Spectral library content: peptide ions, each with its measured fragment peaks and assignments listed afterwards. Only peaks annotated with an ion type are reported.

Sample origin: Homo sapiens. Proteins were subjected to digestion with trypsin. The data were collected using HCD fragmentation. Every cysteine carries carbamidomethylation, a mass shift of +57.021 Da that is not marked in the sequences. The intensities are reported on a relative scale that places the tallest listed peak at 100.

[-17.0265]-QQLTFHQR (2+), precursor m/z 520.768
(101.072, 7) [Q immonium],
(110.072, 50) [H immonium],
(120.081, 12) [F immonium],
(175.119, 37) [y1],
(187.144, 10) [int. LT-28],
(212.103, 14) [a2],
(215.139, 9) [int. LT],
(240.098, 54) [b2],
(294.156, 13) [y4^2],
(303.177, 53) [y2],
(325.187, 13) [a3],
(344.680, 26) [y5^2],
(353.182, 28) [b3],
(401.222, 22) [y6^2],
(436.220, 38) [b4-18],
(440.237, 96) [y3],
(454.230, 29) [b4],
(511.762, 11) [prec-18^2],
(512.253, 15) [prec-17^2],
(570.280, 7) [y4-17],
(583.289, 7) [b5-18],
(587.306, 100) [y4],
(671.326, 8) [y5-17],
(688.354, 94) [y5],
(710.364, 7) [a6],
(738.358, 11) [b6],
(801.438, 30) [y6],
(866.417, 6) [b7]
Probability: 99%

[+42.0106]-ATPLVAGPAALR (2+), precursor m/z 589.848
(175.119, 29) [y1],
(183.149, 100) [int. PL-28],
(197.092, 6) [b2-18],
(211.144, 69) [int. PL],
(215.102, 6) [b2],
(288.203, 7) [y2],
(294.145, 30) [b3-18],
(310.213, 16) [int. PLV],
(312.155, 15) [b3],
(407.228, 6) [b4-18],
(425.240, 11) [b4],
(527.331, 17) [y5],
(567.326, 6) [y6-17],
(584.352, 57) [y6],
(655.388, 86) [y7],
(754.457, 62) [y8],
(867.541, 23) [y9],
(964.596, 18) [y10]
Probability: 99%